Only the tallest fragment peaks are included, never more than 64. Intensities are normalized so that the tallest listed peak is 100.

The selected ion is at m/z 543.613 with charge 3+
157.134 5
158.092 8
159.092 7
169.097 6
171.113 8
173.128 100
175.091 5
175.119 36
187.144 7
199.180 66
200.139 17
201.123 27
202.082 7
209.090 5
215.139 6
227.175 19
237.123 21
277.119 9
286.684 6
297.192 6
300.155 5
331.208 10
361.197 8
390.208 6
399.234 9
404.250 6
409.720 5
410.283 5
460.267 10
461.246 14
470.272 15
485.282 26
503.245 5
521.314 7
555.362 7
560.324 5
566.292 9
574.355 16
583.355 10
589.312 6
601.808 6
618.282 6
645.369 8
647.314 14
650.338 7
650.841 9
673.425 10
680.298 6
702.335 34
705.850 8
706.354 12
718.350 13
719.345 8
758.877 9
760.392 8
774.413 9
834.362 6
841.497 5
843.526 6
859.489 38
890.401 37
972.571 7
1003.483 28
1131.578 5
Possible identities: {"SIEPAKLGDEEVWR": "almost certain, 99%"}
Molecular formula: C72H113N19O24
Monoisotopic mass: 1627.8206 Da
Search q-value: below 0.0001
Species: Ruegeria pomeroyi
Neutral mass: 1627.817 Da
Stretches of unproven order: S1-I2, G8-D9
Annotated peaks:
157.134 5 ?
158.092 8 y1-NH3
159.092 7 W immonium
169.097 6 ?
171.113 8 ?
173.128 100 a2
175.091 5 ?
175.119 36 y1
187.144 7 ?
199.180 66 ?
200.139 17 ?
201.123 27 b2
202.082 7 ?
209.090 5 ?
215.139 6 ?
227.175 19 ?
237.123 21 ?
277.119 9 ?
286.684 6 ?
297.192 6 int(PAK)
300.155 5 ?
331.208 10 ?
361.197 8 y2
390.208 6 ?
399.234 9 ?
404.250 6 ?
409.720 5 ?
410.283 5 ?
460.267 10 y3
461.246 14 ?
470.272 15 ?
485.282 26 ?
503.245 5 ?
521.314 7 ?
555.362 7 ?
560.324 5 ?
566.292 9 y9++
574.355 16 ?
583.355 10 ?
589.312 6 y4
601.808 6 y10++
618.282 6 ?
645.369 8 ?
647.314 14 ?
650.338 7 y11++
650.841 9 y11++ 13C
673.425 10 ?
680.298 6 ?
702.335 34 ?
705.850 8 y12-H2O++
706.354 12 y12-H2O++ 13C
718.350 13 y5
719.345 8 b13-NH3++
758.877 9 ?
760.392 8 ?
774.413 9 ?
834.362 6 ?
841.497 5 ?
843.526 6 ?
859.489 38 ?
890.401 37 y7
972.571 7 ?
1003.483 28 y8
1131.578 5 y9
Likely interfering peptide: RIEALTGQAAFDHLSQEGAR, 4+, precursor 543.28. Ions: 399.234 = b3 | 470.272 = b4 | 583.355 = b5 | 647.314 = y6 | 760.392 = y7

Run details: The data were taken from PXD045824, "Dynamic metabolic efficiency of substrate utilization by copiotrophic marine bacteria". Species listed for the study: Alteromonas macleodii and Ruegeria pomeroyi DSS-3. Sample details: strain: DSS-3; material: cells; medium: glucose + acetate. Digested with trypsin. These spectra were measured on Orbitrap Fusion.